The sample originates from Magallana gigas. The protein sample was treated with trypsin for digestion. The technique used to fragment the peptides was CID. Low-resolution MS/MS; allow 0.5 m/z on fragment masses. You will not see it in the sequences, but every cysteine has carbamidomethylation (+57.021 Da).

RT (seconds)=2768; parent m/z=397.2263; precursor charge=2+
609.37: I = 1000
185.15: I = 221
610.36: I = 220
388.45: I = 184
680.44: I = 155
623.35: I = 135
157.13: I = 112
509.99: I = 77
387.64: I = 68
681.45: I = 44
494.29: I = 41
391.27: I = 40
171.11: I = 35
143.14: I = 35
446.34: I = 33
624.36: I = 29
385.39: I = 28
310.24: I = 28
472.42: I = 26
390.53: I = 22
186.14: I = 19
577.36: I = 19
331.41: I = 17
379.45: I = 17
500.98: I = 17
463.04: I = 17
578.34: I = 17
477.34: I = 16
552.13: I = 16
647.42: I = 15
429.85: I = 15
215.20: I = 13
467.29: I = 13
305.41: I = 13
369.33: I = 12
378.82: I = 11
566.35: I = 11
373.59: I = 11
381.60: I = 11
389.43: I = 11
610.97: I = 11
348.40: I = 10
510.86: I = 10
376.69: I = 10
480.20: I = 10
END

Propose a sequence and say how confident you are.
LAYDIAK (0.90)

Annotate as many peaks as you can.
- y4, 446.34
- y5, 609.37
- y6, 680.44
- b2, 185.15
- a2, 157.13
- prec-18^2+, 388.45
- y5 isotope, 610.36
- y6 isotope, 681.45